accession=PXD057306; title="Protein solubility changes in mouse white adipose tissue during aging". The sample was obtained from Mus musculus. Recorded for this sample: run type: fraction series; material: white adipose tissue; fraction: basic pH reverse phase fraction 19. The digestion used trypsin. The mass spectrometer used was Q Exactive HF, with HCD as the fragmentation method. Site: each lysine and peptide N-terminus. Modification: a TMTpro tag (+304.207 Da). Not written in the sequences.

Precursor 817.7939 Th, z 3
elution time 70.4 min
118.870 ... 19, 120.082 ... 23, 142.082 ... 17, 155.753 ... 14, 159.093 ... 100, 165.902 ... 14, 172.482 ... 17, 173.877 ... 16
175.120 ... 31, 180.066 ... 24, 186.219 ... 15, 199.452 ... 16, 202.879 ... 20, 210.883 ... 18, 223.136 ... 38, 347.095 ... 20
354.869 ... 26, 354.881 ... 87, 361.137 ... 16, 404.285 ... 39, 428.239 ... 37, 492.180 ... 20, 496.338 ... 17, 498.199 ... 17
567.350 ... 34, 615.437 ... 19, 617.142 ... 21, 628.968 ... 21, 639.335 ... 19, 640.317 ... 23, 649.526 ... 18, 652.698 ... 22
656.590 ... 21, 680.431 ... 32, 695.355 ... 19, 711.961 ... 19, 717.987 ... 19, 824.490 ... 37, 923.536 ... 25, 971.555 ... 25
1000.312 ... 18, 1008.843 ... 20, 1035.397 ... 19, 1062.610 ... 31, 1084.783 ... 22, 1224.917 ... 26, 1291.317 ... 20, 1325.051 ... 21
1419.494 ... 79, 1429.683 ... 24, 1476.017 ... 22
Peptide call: VYIGSFWSQPLLVPDNRR
ID confidence: 0.90
Next best: none
Chemical formula: C108[13C]7H176N28[15N]2O29
Error: +8.3 ppm
Matched intensity: 35%
Bond coverage: 7 of 17
Source protein: EH domain-containing protein 2 (Ehd2, Q8BH64)
Taxon: Mus musculus
Neutral mass: 2450.360 Da
Stretches of unproven order: G4-S5, W7-D15, N16-R17
What each peak is:
120.082 → Imm-F
159.093 → Imm-W
175.120 → y1
223.136 → y3++
404.285 → b1
428.239 → y3-NH3
567.350 → b2
639.335 → y5-H2O
640.317 → y5-NH3
680.431 → b3
824.490 → b5
971.555 → b6
1062.610 → y9-NH3